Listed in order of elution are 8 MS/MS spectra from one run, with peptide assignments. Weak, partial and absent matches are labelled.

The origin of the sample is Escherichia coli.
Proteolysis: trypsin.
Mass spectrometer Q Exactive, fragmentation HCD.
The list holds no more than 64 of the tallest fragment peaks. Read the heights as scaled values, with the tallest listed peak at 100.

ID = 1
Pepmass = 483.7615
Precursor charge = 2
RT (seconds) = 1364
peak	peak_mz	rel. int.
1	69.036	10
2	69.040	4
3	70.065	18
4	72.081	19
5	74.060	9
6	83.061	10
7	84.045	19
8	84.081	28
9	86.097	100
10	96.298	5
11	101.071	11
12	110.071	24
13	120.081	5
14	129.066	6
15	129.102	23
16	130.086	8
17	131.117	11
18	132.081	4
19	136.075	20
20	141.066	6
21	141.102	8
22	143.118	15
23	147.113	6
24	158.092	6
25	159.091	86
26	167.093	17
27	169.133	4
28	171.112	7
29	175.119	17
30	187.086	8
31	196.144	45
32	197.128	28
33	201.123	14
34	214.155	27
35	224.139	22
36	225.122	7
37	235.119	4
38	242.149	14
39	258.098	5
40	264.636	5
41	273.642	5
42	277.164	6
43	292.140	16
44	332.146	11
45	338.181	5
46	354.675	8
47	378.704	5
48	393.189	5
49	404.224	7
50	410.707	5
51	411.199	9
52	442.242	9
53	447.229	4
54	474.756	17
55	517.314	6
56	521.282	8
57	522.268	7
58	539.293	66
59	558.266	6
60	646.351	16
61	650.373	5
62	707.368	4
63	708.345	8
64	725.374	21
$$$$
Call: QLWPH[+57.0215]TK
Estimated confidence: weak, 50%
Also possible: none
Assigned peaks:
Imm-P 70.065
Imm-T 74.060
Imm-Q-NH3 84.045
Imm-K-NH3 84.081
Imm-L/I 86.097
a1 101.071
Imm-H 110.071
y1-H2O 129.102
y1-NH3 130.086
y1 147.113
Imm-W 159.091
a2 214.155
b2-H2O 224.139
b2-NH3 225.122
b2 242.149
int PH[+57.0215] 292.140
y5-NH3++ 354.675
int PH[+57.0215]T 393.189
b6++ 410.707
b3-NH3 411.199
y3 442.242
precursor-H2O++ 474.756
y4-H2O 521.282
y4-NH3 522.268
y4 539.293
y5-H2O 707.368
y5-NH3 708.345
y5 725.374

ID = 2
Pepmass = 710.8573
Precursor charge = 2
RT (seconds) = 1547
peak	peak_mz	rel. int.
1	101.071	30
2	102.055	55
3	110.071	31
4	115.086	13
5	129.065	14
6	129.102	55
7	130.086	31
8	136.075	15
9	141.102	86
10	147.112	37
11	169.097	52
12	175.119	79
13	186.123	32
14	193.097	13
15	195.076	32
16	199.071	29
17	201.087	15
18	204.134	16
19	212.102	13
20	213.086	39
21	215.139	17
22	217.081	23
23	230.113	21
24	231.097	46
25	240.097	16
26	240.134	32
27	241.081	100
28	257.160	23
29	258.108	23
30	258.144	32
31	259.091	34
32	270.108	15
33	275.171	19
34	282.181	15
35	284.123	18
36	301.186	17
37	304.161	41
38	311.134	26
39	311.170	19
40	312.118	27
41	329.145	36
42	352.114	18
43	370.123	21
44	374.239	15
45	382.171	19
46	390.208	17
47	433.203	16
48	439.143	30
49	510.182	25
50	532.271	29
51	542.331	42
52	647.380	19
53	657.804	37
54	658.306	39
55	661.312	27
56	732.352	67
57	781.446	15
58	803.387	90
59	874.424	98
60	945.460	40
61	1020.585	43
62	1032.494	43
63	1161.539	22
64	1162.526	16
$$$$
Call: [+57.0215]-KDDGNTIM[+15.9949]VVQK
Estimated confidence: very weak, 20%
Also possible: K[+57.0215]DDGNTIM[+15.9949]VVQK [very weak, 15%]
Assigned peaks (first sequence):
Imm-Q 101.071
y1-H2O 129.102
y1-NH3 130.086
y1 147.112
b1 186.123
y2-H2O 257.160
y2-NH3 258.144
y2 275.171
b2-NH3 284.123
y3 374.239

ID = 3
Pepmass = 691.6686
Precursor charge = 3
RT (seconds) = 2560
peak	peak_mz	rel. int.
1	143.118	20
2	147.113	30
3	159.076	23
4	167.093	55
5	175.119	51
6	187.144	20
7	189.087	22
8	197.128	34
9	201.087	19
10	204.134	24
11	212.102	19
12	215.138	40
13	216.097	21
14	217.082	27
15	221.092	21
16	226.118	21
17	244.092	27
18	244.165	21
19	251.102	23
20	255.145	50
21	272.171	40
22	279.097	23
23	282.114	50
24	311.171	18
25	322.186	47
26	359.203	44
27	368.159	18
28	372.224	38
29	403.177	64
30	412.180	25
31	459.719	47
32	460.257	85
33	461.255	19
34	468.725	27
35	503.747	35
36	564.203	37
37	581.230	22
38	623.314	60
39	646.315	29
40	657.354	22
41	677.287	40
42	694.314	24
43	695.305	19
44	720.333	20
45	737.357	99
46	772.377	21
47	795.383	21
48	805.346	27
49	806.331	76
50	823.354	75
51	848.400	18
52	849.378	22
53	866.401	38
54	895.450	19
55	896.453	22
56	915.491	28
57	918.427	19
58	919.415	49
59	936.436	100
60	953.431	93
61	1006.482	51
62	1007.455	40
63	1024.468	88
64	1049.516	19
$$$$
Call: QEEH[+57.0215]IELIASENYTSPR
Estimated confidence: weak, 50%
Also possible: [+57.0215]-QEEHIELIASENYTSPR [very weak, 15%]; QE[+57.0215]EHIELIASENYTSPR [very weak, 5%]; QEE[+57.0215]HIELIASENYTSPR [very weak, 5%]
Assigned peaks (first sequence):
int AS 159.076
y1 175.119
int TS 189.087
int EN-CO 216.097
int SE 217.082
int EN 244.092
y2-NH3 255.145
y2 272.171
b4-H2O++ 282.114
y3 359.203
b6-H2O++ 403.177
b6++ 412.180
b7-H2O++ 459.719
b7++ 468.725
b4-NH3 564.203
b4 581.230
y5 623.314
b5-NH3 677.287
b5 694.314
y6-NH3 720.333
y6 737.357
b6-H2O 805.346
b6-NH3 806.331
b6 823.354
y7-NH3 849.378
y7 866.401
b7-H2O 918.427
b7-NH3 919.415
b7 936.436
y8 953.431
y9 1024.468
b8 1049.516

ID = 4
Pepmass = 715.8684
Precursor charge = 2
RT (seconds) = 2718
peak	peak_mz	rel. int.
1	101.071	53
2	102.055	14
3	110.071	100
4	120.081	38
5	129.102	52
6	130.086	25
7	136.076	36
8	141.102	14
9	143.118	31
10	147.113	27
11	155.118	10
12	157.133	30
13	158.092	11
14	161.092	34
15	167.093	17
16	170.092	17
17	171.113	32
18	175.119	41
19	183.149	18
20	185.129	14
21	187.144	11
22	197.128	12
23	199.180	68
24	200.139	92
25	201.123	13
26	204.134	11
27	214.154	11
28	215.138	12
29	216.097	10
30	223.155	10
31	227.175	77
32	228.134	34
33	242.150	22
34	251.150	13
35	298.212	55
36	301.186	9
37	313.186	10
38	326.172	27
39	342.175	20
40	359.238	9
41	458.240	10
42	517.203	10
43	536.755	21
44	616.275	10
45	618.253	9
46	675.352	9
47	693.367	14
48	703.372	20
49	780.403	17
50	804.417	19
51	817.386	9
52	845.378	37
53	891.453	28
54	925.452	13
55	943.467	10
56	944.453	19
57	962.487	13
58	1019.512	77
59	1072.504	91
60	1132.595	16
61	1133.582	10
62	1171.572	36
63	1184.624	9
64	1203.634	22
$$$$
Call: [+57.0215]-AVNITHSYEVVAA
Estimated confidence: weak, 60%
Also possible: none
Assigned peaks:
a1 101.071
Imm-E 102.055
Imm-H 110.071
Imm-Y 136.076
y2 161.092
a2 200.139
b2 228.134
y3-H2O 242.150
b3 342.175
int HSYE 517.203
b9++ 536.755
b6-H2O 675.352
b6 693.367
b7 780.403
b8-H2O 925.452
b8 943.467
b9 1072.504
b10 1171.572

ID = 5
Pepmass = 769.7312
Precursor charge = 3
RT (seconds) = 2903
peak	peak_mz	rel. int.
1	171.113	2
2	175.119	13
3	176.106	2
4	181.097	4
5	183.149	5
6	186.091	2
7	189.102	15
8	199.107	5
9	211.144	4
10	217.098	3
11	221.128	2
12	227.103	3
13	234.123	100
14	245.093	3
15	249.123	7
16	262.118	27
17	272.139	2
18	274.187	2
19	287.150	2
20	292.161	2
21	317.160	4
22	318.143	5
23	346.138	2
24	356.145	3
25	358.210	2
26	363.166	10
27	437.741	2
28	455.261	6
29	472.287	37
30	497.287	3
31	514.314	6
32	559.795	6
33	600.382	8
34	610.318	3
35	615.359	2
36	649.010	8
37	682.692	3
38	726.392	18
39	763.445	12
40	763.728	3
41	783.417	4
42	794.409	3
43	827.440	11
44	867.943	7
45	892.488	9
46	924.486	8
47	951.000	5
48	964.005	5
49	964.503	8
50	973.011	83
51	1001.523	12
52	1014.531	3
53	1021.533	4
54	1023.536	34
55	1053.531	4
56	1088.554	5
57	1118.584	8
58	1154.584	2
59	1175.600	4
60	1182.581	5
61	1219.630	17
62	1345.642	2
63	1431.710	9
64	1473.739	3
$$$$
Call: [+57.0215]-GFTPLFRPDTPEEYKPTVR
Estimated confidence: moderate, 75%
Also possible: none
Assigned peaks:
int TP-CO 171.113
y1 175.119
int TP-H2O 181.097
int PL-CO 183.149
int TP 199.107
int PL 211.144
int FT-CO 221.128
int PE 227.103
a2 234.123
int FT 249.123
b2 262.118
y2 274.187
int PEE 356.145
y3-NH3 358.210
b3 363.166
y7-H2O++ 437.741
y4-NH3 455.261
y4 472.287
int PLFR 514.314
y9++ 559.795
y5 600.382
y10++ 610.318
y16+++ 649.010
y17+++ 682.692
int PLFRPD 726.392
y6 763.445
precursor-H2O+++ 763.728
y13++ 794.409
y14++ 867.943
y7 892.488
y15++ 924.486
y16-H2O++ 964.005
y16-NH3++ 964.503
y16++ 973.011
y17-H2O++ 1014.531
y8 1021.533
y17++ 1023.536
b9 1088.554
y9 1118.584
y10 1219.630
y12 1431.710

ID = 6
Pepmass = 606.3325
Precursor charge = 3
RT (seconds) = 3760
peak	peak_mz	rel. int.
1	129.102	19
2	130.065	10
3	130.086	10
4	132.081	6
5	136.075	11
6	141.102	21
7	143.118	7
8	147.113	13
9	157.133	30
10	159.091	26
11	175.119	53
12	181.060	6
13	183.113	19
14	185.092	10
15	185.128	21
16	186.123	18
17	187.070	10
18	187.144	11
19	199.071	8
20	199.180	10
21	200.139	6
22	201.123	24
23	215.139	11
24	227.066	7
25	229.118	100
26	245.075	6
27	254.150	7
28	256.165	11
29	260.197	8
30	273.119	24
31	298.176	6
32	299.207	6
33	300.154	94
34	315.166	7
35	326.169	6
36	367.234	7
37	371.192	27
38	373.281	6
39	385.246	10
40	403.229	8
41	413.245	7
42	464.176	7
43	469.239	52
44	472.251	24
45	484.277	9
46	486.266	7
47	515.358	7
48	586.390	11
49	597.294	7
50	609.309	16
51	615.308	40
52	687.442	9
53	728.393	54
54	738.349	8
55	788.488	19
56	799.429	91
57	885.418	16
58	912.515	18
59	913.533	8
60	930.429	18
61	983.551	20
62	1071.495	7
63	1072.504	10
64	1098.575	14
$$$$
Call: [+57.0215]-KLWSDQDVTTAAALLK
Estimated confidence: moderate, 65%
Also possible: K[+57.0215]LWSDQDVTTAAALLK [very weak, 25%]
Assigned peaks (first sequence):
y1-H2O 129.102
y1-NH3 130.086
b2-H2O++ 141.102
y1 147.113
Imm-W 159.091
b1 186.123
y3++ 187.144
y2 260.197
b2 299.207
y3 373.281
y5 515.358
y6 586.390
y7 687.442
y8 788.488
b7 930.429

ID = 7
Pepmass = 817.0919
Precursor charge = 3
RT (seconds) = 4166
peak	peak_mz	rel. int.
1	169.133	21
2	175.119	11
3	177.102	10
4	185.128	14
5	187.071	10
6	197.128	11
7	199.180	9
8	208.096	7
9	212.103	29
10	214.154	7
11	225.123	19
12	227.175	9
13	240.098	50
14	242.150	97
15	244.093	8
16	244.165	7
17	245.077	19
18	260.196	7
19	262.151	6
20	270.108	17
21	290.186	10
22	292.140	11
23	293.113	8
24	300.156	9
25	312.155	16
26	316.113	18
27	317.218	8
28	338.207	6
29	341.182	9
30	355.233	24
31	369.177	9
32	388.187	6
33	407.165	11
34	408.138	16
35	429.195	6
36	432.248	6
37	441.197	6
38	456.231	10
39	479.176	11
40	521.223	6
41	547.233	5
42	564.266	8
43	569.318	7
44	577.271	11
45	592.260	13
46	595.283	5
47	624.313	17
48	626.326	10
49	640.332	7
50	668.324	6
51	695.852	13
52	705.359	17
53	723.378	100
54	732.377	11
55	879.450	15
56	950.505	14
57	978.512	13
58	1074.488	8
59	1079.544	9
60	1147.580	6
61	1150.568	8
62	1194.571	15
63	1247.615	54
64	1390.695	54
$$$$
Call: LQILADEYLPVDEGGIPH[+57.0215]DGLK
Estimated confidence: moderate, 75%
Also possible: none
Assigned peaks:
int PV-CO 169.133
int LA 185.128
int AD 187.071
int PV 197.128
int IL-CO 199.180
a2 214.154
b2-NH3 225.123
int IL 227.175
b2 242.150
int EGG 244.093
int DE 245.077
y2 260.196
int PH[+57.0215] 292.140
int EY 293.113
int LAD 300.156
int PVD 312.155
int ADE 316.113
y3 317.218
b3-NH3 338.207
b3 355.233
int PH[+57.0215]D 407.165
int DEY 408.138
int LADE 429.195
y4 432.248
int PVDE 441.197
int ADEY 479.176
int DEYL 521.223
int PH[+57.0215]DGL 577.271
y5 626.326
y13++ 695.852
y6 723.378
y9 950.505
y10 1079.544
y11 1194.571
y13 1390.695

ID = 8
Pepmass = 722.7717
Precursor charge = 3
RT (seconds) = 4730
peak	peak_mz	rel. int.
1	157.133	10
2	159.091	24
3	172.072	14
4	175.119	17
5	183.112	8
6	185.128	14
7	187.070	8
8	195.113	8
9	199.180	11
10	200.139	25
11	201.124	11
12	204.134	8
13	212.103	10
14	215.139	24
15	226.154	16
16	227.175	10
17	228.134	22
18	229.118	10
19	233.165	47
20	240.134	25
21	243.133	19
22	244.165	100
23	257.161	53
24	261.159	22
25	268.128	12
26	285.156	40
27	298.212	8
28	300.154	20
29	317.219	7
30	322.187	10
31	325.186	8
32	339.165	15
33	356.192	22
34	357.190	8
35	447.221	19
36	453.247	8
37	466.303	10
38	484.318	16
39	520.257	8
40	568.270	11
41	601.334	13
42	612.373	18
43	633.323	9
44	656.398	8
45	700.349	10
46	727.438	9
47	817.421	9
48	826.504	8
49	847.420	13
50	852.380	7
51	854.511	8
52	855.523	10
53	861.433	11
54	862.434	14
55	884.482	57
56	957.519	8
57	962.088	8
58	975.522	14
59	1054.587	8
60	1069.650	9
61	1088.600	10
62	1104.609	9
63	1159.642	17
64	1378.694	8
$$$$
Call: IEKLLAWLETLKAELGIPK with an M+1 precursor
Estimated confidence: strong, 90%
Also possible: none
Assigned peaks:
Imm-W 159.091
a2 215.139
y2-H2O 226.154
b2 243.133
y2 244.165
int LLA 298.212
int ELG 300.154
b4-H2O 466.303
b4 484.318
y6 656.398
y7 727.438
b7 854.511
y8 855.523
y17++ 962.088
y10 1069.650